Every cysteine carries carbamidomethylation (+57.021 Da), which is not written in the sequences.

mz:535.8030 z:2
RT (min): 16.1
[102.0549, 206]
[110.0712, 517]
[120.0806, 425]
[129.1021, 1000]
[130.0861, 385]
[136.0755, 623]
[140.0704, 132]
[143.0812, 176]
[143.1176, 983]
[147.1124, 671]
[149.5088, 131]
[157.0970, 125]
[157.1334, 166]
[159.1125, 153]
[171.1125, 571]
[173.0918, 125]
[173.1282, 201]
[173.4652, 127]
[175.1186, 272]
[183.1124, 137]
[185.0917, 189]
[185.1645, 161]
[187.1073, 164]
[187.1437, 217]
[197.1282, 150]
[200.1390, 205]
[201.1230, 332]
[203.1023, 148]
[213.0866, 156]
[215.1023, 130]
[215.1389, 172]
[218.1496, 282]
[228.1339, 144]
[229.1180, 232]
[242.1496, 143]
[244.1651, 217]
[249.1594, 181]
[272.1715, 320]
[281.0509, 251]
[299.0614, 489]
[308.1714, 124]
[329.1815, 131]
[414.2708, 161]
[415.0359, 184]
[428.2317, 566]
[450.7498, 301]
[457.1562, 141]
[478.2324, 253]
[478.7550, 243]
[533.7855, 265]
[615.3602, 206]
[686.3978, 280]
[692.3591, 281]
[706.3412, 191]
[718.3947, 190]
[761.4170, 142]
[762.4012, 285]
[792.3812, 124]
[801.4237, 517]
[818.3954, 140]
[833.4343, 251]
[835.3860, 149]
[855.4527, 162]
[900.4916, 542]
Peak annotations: 129.1021 -> y1-H2O, 143.1176 -> a2, 147.1124 -> y1, 171.1125 -> b2, 900.4916 -> y8, 801.4237 -> y7, 130.0861 -> y1-NH3, 450.7498 -> y8++, 686.3978 -> y6, 244.1651 -> y2, 615.3602 -> y5
Plausible peptides:
1. AVVDAGWKPK (confidence 0.99)
Modifications: none | Chemical formula: C50H79N13O13 | Matched intensity: 33% | Bond coverage: 6 of 9 | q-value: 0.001 | Observed mass: 1069.591 Da | Residues the ladder does not order: A1-V2, G6-K8

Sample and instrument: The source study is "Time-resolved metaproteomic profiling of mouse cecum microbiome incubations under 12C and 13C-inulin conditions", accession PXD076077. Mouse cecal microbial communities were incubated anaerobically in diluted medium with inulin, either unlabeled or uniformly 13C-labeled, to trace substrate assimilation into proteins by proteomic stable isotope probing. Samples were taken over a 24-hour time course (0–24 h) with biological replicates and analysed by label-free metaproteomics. Peptides were produced with trypsin as the protease. Mass spectrometer: Orbitrap Fusion. Fragmentation method: HCD.